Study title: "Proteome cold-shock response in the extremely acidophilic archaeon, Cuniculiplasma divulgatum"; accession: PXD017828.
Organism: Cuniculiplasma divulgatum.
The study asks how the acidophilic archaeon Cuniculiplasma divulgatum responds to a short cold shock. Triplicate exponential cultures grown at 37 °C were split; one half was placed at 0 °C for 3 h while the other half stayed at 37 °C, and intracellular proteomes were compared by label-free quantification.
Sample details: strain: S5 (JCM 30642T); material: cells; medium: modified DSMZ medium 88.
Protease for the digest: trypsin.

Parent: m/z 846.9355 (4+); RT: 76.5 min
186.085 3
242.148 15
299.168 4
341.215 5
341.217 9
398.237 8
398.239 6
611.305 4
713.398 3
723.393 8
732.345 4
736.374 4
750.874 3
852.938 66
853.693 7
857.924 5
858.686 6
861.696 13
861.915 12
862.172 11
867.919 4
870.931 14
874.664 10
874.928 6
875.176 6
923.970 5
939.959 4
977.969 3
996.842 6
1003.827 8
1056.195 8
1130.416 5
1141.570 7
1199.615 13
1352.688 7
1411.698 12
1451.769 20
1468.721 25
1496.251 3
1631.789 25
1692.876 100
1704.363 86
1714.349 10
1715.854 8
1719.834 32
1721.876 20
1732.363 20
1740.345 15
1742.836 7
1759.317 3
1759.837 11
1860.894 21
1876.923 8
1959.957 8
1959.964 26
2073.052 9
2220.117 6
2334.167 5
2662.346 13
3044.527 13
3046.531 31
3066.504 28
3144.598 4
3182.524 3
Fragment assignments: 732.345 y6 | 1199.615 y10 | 1411.698 y12 | 1468.721 y13 | 1631.789 y14 | 1759.837 y15 | 1860.894 y16 | 1959.957 y17 | 2073.052 y18 | 2220.117 y19 | 2334.167 y20 | 2662.346 y23 | 3044.527 y27 | 242.148 b3 | 341.217 b4 | 398.239 b5 | 723.393 b8 | 1742.836 y15-NH3 | 1496.251 b28-NH3²⁺ | 1692.876 precursor²⁺
Leading candidate: GAIVGPDISQLNFIVTQYGPDPLEKPEETKE (confident)
Modified residues: none; Elemental formula: C152H238N36O51; Monoisotopic mass: 3383.7137 Da; Precursor error: -0.2 ppm; Matched intensity: 36%; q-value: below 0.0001; Protein match: Small ribosomal subunit protein eS6 (rps6e, A0A1N5W8Y7); Organism: Cuniculiplasma divulgatum; Order taken from the database: G1-I3, P6-I8, S9-L11, P20-D21, P22-K25, P26-E31